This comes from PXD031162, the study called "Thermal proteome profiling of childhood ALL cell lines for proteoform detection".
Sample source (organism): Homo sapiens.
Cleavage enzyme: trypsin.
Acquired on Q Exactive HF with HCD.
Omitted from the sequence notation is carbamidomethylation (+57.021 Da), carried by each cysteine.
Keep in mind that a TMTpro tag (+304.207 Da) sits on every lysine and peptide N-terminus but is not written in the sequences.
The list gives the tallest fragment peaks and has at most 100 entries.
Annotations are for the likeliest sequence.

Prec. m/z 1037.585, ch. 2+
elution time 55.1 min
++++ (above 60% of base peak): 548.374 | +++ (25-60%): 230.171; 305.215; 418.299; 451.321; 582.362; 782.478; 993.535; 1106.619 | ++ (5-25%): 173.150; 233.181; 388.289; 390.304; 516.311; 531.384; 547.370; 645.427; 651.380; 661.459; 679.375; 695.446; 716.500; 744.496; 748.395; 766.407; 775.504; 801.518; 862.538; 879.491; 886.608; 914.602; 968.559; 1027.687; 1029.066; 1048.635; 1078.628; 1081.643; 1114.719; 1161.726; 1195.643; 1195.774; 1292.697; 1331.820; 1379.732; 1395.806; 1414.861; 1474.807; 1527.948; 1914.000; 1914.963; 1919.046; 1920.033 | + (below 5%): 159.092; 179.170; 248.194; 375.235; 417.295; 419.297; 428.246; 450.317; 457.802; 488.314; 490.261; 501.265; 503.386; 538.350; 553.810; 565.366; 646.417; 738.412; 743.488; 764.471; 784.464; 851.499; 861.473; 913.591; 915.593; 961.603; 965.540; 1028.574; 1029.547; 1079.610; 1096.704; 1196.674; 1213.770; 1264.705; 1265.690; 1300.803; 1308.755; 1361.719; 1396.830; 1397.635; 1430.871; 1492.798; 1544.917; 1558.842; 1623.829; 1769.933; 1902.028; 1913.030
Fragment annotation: imm. W at 159.092 | cleaved tag at 305.215 | y1 at 451.321 | a2 at 488.314 | b2 at 516.311 | y2 at 582.362 | a3 at 651.380 | b3 at 679.375 | y3 at 695.446 | a4 at 738.412 | b4-H2O at 748.395 | y4-H2O at 764.471 | b4 at 766.407 | y4 at 782.478 | a5 at 851.499 | b5-H2O at 861.473 | b5 at 879.491 | a6 at 965.540 | y5 at 968.559 | b6 at 993.535 | prec-H2O^2 at 1028.574 | prec-NH3^2 at 1029.066 | a7 at 1078.628 | y6 at 1081.643 | b7 at 1106.619 | a8 at 1264.705 | b8 at 1292.697 | b9-H2O at 1361.719 | b9 at 1379.732 | y9 at 1395.806 | b10-H2O at 1474.807
Assignment: PNYSLNLWSIMK
Probability: 99%
Elemental formula: C84[13C]14H154N18[15N]4O24S; Matched intensity: 41%